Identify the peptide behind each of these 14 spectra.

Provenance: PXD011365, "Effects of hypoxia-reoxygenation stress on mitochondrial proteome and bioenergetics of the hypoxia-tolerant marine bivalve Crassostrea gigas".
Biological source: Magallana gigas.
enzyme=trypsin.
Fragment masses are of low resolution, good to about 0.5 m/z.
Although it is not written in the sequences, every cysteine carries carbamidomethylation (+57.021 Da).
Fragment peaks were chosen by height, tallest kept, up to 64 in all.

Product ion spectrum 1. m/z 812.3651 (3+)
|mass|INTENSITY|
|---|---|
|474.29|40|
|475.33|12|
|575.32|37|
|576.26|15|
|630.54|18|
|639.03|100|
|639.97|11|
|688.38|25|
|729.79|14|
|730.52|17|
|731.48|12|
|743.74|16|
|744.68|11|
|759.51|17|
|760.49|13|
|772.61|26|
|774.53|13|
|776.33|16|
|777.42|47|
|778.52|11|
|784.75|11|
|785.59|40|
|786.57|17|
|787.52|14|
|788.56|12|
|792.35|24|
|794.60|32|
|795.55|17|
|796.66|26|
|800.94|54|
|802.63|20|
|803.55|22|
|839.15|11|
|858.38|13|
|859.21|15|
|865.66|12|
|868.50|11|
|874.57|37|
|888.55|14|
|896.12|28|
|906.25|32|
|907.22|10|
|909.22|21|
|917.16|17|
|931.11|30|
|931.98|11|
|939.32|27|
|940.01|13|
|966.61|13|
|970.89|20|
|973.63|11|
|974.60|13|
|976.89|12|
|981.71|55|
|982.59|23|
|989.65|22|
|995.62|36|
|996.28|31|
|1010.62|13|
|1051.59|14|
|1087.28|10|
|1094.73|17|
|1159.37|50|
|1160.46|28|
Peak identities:
y4+: 474.29
y5+ +T: 575.32
y6+ +I: 688.38
y7+ +A: 759.51
y8+ +E: 888.55
y9+ +Y: 1051.59
y11++ +PQ: 639.03
y14++ +GPL: 772.61
y16++ +CS: 896.12
b10+: 1159.37
b13++ +PQY: 774.53
b14++ +E: 839.15
b15++ +A: 874.57
b16++ +I: 931.11
b17++ +T: 981.71
y4+ 13C: 475.33
y5+ 13C: 576.26
b10+ 13C: 1160.46
Interpretation: EAEEWCSGPLPQYEAITGQNR [confident]
Modified residues: only the fixed ones; Error: -5.1 ppm; Share of listed intensity explained: 39%; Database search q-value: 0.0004

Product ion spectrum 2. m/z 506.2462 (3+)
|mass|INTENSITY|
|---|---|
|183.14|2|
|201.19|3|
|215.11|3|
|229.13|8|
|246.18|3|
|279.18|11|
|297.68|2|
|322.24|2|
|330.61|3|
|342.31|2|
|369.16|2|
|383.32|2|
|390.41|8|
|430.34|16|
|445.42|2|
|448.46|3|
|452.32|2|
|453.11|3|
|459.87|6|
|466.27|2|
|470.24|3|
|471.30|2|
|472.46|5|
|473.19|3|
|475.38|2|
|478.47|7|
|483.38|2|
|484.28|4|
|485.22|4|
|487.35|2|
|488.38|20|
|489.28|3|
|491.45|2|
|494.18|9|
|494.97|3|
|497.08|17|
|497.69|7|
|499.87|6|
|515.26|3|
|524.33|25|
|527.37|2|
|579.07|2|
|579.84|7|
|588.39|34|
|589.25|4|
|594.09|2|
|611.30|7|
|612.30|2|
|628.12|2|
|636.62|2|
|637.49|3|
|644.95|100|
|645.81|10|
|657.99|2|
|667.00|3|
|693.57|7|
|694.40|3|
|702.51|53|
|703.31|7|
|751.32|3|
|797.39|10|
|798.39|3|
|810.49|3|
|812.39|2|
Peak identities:
y2+ +AR: 246.18
y8++: 524.33
y9++ +Q: 588.39
y10++ +I: 644.95
y10+++: 430.34
y11++ +D: 702.51
b3+ +IDI: 342.31
b4+ +Q: 470.24
b8++: 494.18
Interpretation: IDIQEEEEREAR [confident]
Modified residues: none; Error: +0.2 ppm; Share of listed intensity explained: 51%; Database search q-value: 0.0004

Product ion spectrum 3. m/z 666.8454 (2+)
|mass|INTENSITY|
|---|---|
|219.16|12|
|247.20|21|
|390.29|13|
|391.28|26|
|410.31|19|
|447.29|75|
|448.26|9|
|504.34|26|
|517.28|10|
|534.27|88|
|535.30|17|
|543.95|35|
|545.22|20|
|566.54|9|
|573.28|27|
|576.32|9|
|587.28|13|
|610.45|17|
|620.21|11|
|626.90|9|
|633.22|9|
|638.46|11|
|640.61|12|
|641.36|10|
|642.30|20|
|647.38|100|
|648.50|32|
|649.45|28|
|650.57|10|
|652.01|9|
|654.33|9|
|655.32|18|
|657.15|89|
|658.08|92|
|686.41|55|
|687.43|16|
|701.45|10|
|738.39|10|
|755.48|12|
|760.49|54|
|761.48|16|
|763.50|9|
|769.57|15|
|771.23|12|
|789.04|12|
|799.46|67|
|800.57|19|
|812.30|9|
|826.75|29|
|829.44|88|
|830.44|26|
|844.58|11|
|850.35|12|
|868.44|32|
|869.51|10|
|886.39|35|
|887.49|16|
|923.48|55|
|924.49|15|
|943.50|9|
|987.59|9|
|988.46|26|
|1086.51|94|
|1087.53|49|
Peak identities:
y3+ +NEK: 390.29
y4+ +G: 447.29
y5+ +S: 534.27
y6+ +I: 647.38
y7+ +I: 760.49
y8+ +Y: 923.48
y9+ +Y: 1086.51
y9++: 543.95
b2+ +VF: 247.20
b3+ +Y: 410.31
b4+ +Y: 573.28
b5+ +I: 686.41
b6+ +I: 799.46
b7+ +S: 886.39
b8+ +G: 943.50
y5-NH3+: 517.28
b7-H2O+: 868.44
a2+: 219.16
a4+: 545.22
precursor-H2O++: 658.08
y4+ 13C: 448.26
y5+ 13C: 535.30
y6+ 13C: 648.50
b5+ 13C: 687.43
y7+ 13C: 761.48
b6+ 13C: 800.57
b7-H2O+ 13C: 869.51
b7+ 13C: 887.49
y8+ 13C: 924.49
y9+ 13C: 1087.53
Interpretation: VFYYIISGNEK [confident]
Modified residues: none; Error: +0.1 ppm; Share of listed intensity explained: 64%; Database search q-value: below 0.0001

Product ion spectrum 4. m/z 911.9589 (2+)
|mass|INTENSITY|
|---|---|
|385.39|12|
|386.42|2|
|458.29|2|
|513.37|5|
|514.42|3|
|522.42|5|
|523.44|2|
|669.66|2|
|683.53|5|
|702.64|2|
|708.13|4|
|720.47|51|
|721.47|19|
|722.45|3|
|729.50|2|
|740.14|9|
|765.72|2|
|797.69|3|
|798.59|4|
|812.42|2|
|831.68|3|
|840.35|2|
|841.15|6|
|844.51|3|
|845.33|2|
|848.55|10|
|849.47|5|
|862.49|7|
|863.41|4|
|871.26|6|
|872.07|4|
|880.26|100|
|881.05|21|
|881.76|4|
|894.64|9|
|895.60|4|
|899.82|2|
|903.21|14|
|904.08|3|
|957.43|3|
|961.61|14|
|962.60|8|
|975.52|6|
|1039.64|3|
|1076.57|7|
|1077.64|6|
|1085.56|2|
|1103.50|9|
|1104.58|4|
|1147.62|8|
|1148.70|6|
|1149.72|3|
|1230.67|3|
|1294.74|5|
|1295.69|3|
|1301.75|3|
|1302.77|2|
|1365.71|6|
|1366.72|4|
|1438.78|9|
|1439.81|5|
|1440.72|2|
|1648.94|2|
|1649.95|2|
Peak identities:
y3+ +PIR: 385.39
y4+ +H: 522.42
y6+ +PT: 720.47
y7+ +Q: 848.55
y8+ +L: 961.61
y9+ +D: 1076.57
y10+ +A: 1147.62
y11+ +M(ox): 1294.74
y12+ +A: 1365.71
y12++: 683.53
y13++ +I: 740.14
y14++ +D: 797.69
y15++ +S: 841.15
b5+: 458.29
b9+: 862.49
b10+ +L: 975.52
b11+ +Q: 1103.50
b13+ +PT: 1301.75
b14+ +H: 1438.78
b16+ +PI: 1648.94
b8-H2O+: 729.50
b9-H2O+: 844.51
b10-H2O+: 957.43
b11-H2O+: 1085.56
precursor-H2O++: 903.21
y3+ 13C: 386.42
y4+ 13C: 523.44
y6+ 13C: 721.47
b9-H2O+ 13C: 845.33
y7+ 13C: 849.47
b9+ 13C: 863.41
y8+ 13C: 962.60
y9+ 13C: 1077.64
b11+ 13C: 1104.58
y10+ 13C: 1148.70
y11+ 13C: 1295.69
b13+ 13C: 1302.77
y12+ 13C: 1366.72
b14+ 13C: 1439.81
b16+ 13C: 1649.95
Interpretation: AASDIAM(ox)ADLQPTHPIR [confident]
Modified residues: oxidation on M7; Error: -0.6 ppm; Share of listed intensity explained: 59%; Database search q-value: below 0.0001

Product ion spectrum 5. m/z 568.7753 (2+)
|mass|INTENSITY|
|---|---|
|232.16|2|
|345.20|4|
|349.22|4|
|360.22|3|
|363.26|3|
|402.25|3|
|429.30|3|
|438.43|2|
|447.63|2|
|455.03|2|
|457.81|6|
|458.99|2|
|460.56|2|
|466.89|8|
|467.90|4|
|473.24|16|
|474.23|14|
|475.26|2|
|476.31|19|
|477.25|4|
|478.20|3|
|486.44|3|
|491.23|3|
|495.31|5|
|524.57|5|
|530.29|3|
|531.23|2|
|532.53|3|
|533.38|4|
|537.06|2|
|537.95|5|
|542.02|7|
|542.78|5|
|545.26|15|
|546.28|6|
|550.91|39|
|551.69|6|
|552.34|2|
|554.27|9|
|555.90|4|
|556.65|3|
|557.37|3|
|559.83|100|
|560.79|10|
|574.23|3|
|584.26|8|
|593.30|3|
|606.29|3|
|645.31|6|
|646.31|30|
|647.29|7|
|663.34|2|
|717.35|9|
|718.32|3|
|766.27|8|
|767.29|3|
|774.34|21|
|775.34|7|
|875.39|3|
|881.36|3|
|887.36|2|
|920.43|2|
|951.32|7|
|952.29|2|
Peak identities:
y2+ +GR: 232.16
y3+ +Q: 360.22
y4+ +N: 474.23
y5+ +A: 545.26
y6+ +T: 646.31
y7+ +A: 717.35
y8+ +G: 774.34
y9+ +T: 875.39
b4+: 363.26
b6+ +GA: 491.23
b8+ +TA: 663.34
b4-H2O+: 345.20
b5-H2O+: 402.25
b6-H2O+: 473.24
b7-H2O+: 574.23
b8-H2O+: 645.31
b10-H2O+: 887.36
precursor-H2O++: 559.83
y4+ 13C: 475.26
y5+ 13C: 546.28
y6+ 13C: 647.29
y7+ 13C: 718.32
y8+ 13C: 775.34
Interpretation: FGGTGATANQGR [confident]
Modified residues: none; Error: -0.9 ppm; Share of listed intensity explained: 55%; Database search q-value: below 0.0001

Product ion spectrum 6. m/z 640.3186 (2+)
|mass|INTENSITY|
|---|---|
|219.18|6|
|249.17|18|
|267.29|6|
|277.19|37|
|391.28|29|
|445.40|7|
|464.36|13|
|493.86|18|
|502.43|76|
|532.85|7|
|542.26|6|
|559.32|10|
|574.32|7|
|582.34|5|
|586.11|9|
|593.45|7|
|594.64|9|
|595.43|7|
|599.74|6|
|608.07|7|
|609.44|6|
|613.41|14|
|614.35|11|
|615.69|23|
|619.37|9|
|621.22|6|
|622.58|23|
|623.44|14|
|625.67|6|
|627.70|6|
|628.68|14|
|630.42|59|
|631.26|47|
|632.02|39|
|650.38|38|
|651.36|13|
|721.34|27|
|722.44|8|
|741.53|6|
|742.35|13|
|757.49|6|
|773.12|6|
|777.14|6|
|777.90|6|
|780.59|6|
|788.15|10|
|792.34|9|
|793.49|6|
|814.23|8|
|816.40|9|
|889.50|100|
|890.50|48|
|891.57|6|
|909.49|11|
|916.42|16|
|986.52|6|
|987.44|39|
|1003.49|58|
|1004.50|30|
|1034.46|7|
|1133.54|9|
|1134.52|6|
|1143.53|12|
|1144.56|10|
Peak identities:
y4+: 464.36
y5+ +E: 593.45
y6+ +G: 650.38
y7+ +A: 721.34
y8+ +A: 792.34
y9+ +P: 889.50
y9++: 445.40
y10+ +N: 1003.49
y10++: 502.43
b2+ +FE: 277.19
b3+ +N: 391.28
b5+ +PA: 559.32
b6+ +A: 630.42
b8+ +GE: 816.40
b10+ +AF: 1034.46
b11+ +V: 1133.54
y10-NH3+: 986.52
b5-NH3+: 542.26
a2+: 249.17
y6+ 13C: 651.36
y7+ 13C: 722.44
y8+ 13C: 793.49
y9+ 13C: 890.50
y10+ 13C: 1004.50
b11+ 13C: 1134.52
Interpretation: FENPAAGEAFVK [confident]
Modified residues: none; Error: -1.4 ppm; Share of listed intensity explained: 58%; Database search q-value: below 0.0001

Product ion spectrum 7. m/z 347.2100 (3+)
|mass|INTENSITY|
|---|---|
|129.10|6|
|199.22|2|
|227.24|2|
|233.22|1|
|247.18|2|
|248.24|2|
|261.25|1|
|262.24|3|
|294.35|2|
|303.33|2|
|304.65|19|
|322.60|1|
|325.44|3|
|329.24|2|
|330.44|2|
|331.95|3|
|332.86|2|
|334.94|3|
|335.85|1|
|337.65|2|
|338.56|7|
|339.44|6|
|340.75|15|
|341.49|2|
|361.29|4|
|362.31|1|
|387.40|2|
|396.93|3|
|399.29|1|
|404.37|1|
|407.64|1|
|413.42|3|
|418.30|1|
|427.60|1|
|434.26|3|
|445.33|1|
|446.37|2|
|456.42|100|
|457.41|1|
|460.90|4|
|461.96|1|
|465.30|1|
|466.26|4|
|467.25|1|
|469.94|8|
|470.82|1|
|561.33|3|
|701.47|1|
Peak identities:
y2+ +TK: 248.24
y8++: 456.42
y8+++: 304.65
b2+ +GA: 129.10
b8++: 396.93
Interpretation: GAPIPLKDTK [probable]
Modified residues: none; Error: +0.8 ppm; Share of listed intensity explained: 54%; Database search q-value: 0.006

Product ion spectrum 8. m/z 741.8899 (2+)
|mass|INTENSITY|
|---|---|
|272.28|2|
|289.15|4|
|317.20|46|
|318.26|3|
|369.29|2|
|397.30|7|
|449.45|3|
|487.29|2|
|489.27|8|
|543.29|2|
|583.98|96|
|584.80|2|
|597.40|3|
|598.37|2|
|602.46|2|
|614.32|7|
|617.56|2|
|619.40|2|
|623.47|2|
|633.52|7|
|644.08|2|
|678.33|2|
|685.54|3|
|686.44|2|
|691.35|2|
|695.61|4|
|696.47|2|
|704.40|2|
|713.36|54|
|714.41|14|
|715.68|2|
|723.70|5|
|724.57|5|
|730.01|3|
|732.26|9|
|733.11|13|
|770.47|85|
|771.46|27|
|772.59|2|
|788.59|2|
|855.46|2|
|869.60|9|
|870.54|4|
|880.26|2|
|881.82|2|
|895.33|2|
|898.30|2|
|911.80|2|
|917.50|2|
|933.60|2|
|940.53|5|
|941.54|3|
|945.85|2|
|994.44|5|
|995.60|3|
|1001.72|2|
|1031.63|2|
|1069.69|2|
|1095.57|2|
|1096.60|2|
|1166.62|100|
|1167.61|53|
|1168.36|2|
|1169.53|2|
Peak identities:
y4+: 489.27
y7+ +PAL: 770.47
y8+ +V: 869.60
y9+ +A: 940.53
y10+ +E: 1069.69
y11+ +P: 1166.62
y11++: 583.98
y12++ +V: 633.52
b3+ +CGV: 317.20
b5+ +PE: 543.29
b6+ +A: 614.32
b7+ +V: 713.36
b10+ +PAL: 994.44
b11+ +T: 1095.57
precursor-H2O++: 733.11
b7+ 13C: 714.41
y7+ 13C: 771.46
y8+ 13C: 870.54
y9+ 13C: 941.54
b10+ 13C: 995.60
y11+ 13C: 1167.61
Interpretation: CGVPEAVPALTVNR [confident]
Modified residues: only the fixed ones; Error: -0.5 ppm; Share of listed intensity explained: 83%; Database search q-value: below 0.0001

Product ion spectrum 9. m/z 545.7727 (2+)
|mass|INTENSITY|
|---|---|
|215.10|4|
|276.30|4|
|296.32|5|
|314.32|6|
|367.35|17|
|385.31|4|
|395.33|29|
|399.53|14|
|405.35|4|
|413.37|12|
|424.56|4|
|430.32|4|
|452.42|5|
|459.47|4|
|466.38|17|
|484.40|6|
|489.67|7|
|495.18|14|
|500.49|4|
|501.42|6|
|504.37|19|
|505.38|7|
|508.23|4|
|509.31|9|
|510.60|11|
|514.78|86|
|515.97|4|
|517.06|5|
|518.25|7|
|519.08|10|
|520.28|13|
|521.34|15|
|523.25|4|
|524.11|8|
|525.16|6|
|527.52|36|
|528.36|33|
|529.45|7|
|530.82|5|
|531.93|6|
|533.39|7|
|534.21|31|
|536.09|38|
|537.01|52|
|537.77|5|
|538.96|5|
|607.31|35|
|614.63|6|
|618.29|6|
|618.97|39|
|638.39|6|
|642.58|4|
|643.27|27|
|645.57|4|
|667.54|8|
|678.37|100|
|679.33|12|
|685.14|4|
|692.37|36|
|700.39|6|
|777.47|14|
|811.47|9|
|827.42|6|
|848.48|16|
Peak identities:
y2+ +TR: 276.30
y3+ +E: 405.35
y4+ +D: 520.28
y5+ +S: 607.31
y6+ +A: 678.37
y7+ +V: 777.47
y8+ +A: 848.48
b3+ +ELA: 314.32
b4+ +V: 413.37
b5+ +A: 484.40
b4-H2O+: 395.33
b5-H2O+: 466.38
a2+: 215.10
a4+: 385.31
precursor-H2O++: 537.01
y6+ 13C: 679.33
Interpretation: ELAVASDETR [confident]
Modified residues: none; Error: +0.6 ppm; Share of listed intensity explained: 35%; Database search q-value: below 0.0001; Taxon: Magallana gigas

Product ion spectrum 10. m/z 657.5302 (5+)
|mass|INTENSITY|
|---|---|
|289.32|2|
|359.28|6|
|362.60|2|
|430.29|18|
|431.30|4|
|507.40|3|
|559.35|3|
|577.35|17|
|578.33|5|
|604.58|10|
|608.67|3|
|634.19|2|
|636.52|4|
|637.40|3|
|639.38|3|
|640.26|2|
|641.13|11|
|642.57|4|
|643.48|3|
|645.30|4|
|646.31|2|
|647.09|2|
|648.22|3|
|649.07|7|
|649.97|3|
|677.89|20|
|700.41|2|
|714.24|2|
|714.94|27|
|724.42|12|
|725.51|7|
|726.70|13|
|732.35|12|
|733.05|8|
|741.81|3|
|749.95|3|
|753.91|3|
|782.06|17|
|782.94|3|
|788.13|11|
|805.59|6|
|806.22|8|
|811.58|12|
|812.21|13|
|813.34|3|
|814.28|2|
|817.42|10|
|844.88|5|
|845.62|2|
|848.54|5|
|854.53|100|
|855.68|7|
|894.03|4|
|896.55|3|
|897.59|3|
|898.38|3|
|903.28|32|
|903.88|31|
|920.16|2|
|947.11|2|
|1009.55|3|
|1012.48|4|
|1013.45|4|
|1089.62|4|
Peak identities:
y3+ +SPR: 359.28
y4+ +A: 430.29
y5+ +F: 577.35
y6+ +F: 724.42
b5+: 648.22
b7+ +SL: 848.54
b12++: 732.35
b19+++: 726.70
b21+++ +PS: 788.13
b22+++ +A: 811.58
b24+++ +QF: 903.28
y5-H2O+: 559.35
y4+ 13C: 431.30
y5+ 13C: 578.33
y6+ 13C: 725.51
Interpretation: LYELESLKKEDDTAAYHGLPSAQFFASPR [probable]
Modified residues: none; Error: -1.5 ppm; Share of listed intensity explained: 30%; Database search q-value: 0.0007; Taxon: Magallana gigas

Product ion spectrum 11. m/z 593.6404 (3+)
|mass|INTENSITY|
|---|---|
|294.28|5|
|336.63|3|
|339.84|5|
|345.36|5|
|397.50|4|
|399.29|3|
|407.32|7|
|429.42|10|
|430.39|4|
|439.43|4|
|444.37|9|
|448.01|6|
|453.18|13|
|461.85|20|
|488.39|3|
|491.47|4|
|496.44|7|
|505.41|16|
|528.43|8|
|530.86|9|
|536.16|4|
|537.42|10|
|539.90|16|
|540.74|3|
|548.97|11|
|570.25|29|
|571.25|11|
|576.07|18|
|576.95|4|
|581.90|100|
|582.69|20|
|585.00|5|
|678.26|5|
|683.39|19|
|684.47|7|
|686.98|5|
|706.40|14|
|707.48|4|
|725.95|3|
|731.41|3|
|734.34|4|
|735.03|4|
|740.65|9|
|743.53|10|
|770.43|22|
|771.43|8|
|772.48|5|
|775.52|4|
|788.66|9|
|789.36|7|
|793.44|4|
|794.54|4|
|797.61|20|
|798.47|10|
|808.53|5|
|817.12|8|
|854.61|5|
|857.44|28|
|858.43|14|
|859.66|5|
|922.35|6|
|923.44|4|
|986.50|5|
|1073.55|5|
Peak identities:
y2+ +FK: 294.28
y3+ +I: 407.32
y4+ +Y: 570.25
y5+ +L: 683.39
y6+ +S: 770.43
y7+ +S: 857.44
y7++: 429.42
y8+ +E: 986.50
y9+ +S: 1073.55
y9++: 537.42
y13++: 740.65
y14++ +N: 797.61
y15++ +N: 854.61
b4+: 399.29
b5+ +H: 536.16
b7+ +GL: 706.40
b8+ +S: 793.44
b9+ +E: 922.35
b9++: 461.85
b10++ +S: 505.41
b11++ +S: 548.97
b13++ +LY: 686.98
b14++ +I: 743.53
b15++ +F: 817.12
y9-H2O++: 528.43
b11-H2O++: 539.90
b9-NH3++ or b9-H2O++: 453.18
y4+ 13C: 571.25
y5+ 13C: 684.47
b7+ 13C: 707.48
y6+ 13C: 771.43
y7+ 13C: 858.43
b9+ 13C: 923.44
Interpretation: ANNVHGLSESSLYIFK [confident]
Modified residues: none; Error: -0.3 ppm; Share of listed intensity explained: 56%; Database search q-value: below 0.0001

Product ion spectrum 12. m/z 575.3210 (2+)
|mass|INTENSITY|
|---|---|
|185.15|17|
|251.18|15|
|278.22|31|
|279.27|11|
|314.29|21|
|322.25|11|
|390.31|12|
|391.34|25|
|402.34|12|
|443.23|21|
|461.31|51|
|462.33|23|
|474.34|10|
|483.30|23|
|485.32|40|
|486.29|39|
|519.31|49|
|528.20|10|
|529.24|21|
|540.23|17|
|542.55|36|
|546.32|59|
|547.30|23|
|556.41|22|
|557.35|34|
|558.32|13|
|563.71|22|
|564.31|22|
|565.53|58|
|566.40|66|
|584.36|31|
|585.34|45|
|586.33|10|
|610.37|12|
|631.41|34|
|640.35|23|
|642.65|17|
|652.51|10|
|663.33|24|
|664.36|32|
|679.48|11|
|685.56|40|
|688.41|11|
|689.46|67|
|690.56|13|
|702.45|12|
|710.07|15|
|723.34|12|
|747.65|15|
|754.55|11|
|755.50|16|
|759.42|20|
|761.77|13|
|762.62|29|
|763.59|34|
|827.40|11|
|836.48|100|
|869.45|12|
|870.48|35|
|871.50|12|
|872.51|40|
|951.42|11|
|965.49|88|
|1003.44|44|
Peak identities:
y2+ +MK: 278.22
y3+ +I: 391.34
y4+ +A: 462.33
y5+ +G: 519.31
y7+ +LG: 689.46
y8+ +F: 836.48
y9+ +E: 965.49
y9++: 483.30
b2+ +AL: 185.15
b3+ +E: 314.29
b4+ +F: 461.31
b6+ +LG: 631.41
b7+ +G: 688.41
b8+ +A: 759.42
b9+ +I: 872.51
b10+ +M: 1003.44
b4-H2O+: 443.23
b5-H2O+: 556.41
precursor-H2O++: 566.40
y7+ 13C: 690.56
Interpretation: ALEFLGGAIMK [confident]
Modified residues: none; Error: +0.9 ppm; Share of listed intensity explained: 44%; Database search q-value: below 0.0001

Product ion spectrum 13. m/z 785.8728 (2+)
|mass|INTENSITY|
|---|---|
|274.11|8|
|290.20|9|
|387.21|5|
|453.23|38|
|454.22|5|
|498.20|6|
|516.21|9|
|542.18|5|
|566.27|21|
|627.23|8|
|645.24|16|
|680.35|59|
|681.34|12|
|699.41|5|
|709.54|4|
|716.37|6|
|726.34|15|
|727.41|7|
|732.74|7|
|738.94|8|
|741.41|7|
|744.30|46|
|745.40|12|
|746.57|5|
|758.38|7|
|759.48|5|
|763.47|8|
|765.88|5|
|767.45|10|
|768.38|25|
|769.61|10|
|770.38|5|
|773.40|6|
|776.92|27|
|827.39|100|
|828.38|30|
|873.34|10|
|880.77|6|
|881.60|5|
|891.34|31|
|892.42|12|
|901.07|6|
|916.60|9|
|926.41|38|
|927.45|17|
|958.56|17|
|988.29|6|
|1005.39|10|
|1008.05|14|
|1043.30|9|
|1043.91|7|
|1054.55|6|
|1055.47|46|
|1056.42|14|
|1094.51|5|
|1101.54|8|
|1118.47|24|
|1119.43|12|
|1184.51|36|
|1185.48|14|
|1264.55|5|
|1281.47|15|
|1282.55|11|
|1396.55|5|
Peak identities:
y2+ +DR: 290.20
y3+ +Y: 453.23
y4+ +L: 566.27
y5+ +N: 680.35
y6+ +F: 827.39
y7+ +V: 926.41
y8+ +E: 1055.47
y9+ +E: 1184.51
b3+ +SDA: 274.11
b4+ +L: 387.21
b5+ +E: 516.21
b6+ +E: 645.24
b7+ +V: 744.30
b8+ +F: 891.34
b9+ +N: 1005.39
b10+ +L: 1118.47
b11+ +Y: 1281.47
b12+ +D: 1396.55
b5-H2O+: 498.20
b6-H2O+: 627.23
b7-H2O+: 726.34
b8-H2O+: 873.34
b9-NH3+: 988.29
b10-NH3+: 1101.54
b11-NH3+: 1264.55
a7+: 716.37
precursor-H2O++: 776.92
y3+ 13C: 454.22
y5+ 13C: 681.34
b7-H2O+ 13C: 727.41
b7+ 13C: 745.40
y6+ 13C: 828.38
b8+ 13C: 892.42
y7+ 13C: 927.45
y8+ 13C: 1056.42
b10+ 13C: 1119.43
y9+ 13C: 1185.48
b11+ 13C: 1282.55
Interpretation: SDALEEVFNLYDR [confident]
Modified residues: none; Error: -0.0 ppm; Share of listed intensity explained: 78%; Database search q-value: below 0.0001

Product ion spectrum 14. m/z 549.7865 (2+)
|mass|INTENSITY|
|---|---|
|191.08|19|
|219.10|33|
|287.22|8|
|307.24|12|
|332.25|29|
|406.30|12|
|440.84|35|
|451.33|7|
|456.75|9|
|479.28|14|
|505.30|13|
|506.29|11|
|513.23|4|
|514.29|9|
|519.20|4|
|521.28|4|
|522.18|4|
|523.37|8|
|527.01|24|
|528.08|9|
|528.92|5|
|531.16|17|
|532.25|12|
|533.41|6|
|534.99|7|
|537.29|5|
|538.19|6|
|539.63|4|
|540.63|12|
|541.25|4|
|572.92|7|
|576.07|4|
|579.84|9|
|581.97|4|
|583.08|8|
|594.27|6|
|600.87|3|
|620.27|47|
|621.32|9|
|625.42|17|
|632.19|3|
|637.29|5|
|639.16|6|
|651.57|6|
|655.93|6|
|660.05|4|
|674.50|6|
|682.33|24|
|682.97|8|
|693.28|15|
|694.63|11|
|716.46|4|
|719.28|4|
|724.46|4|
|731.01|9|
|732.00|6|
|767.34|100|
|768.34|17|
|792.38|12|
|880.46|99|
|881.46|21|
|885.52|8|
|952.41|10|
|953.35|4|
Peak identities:
y2+ +CK: 307.24
y3+ +V: 406.30
y4+ +V: 505.30
y5+ +D: 620.27
y6+ +F: 767.34
y7+ +L: 880.46
y7++: 440.84
y8++ +F: 514.29
b2+ +AF: 219.10
b3+ +L: 332.25
b4+ +F: 479.28
b5+ +D: 594.27
b6+ +V: 693.28
b7+ +V: 792.38
b8+ +C: 952.41
a2+: 191.08
precursor-H2O++: 540.63
y5+ 13C: 621.32
y6+ 13C: 768.34
y7+ 13C: 881.46
b8+ 13C: 953.35
Interpretation: AFLFDVVCK [confident]
Modified residues: only the fixed ones; Error: +0.4 ppm; Share of listed intensity explained: 62%; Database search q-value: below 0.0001